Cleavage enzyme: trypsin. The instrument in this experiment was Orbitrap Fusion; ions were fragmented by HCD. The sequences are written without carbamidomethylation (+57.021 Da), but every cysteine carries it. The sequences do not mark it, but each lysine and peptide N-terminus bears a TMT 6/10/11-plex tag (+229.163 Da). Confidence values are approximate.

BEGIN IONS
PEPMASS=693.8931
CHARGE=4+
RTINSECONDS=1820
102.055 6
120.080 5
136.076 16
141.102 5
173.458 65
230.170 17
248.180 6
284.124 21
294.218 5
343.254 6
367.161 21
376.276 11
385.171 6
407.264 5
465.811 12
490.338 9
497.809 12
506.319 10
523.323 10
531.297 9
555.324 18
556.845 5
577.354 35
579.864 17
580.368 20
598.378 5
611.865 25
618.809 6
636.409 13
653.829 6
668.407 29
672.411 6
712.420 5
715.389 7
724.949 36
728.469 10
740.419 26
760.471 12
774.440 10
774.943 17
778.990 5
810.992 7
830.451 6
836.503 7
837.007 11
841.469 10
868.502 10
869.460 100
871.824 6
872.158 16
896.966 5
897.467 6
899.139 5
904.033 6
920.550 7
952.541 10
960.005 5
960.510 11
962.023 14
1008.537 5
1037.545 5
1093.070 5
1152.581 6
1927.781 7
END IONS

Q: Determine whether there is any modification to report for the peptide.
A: Yes. What should be reported: oxidation on M16.

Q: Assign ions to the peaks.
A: 376.276 = y1; 497.809 = y4 2+; 555.324 = y5 2+; 611.865 = y6 2+; 668.407 = y7 2+; 724.949 = y8 2+; 760.471 = y9 2+; 810.992 = y10 2+; 868.502 = y11 2+; 904.033 = y12 2+; 952.541 = y13 2+; 343.254 = b1; 506.319 = b2; 577.354 = b3; 740.419 = b4; 869.460 = b5; 1037.545 = b7; 1152.581 = b8; 465.811 = y4-CH4SO 2+; 523.323 = y5-CH4SO 2+; 579.864 = y6-CH4SO 2+; 636.409 = y7-CH4SO 2+; 728.469 = y9-CH4SO 2+; 778.990 = y10-CH4SO 2+; 836.503 = y11-CH4SO 2+; 920.550 = y13-CH4SO 2+; 712.420 = a4; 841.469 = a5; 284.124 = PAD internal; 385.171 = PADT internal; 102.055 = imm(E); 136.076 = imm(Y); 230.170 = intact tag; 580.368 = y6-CH4SO 2+ isotope; 837.007 = y11-CH4SO 2+ isotope

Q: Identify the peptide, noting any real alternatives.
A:
1. LYAYEPADTALLLDNM[Oxidation]KK | very high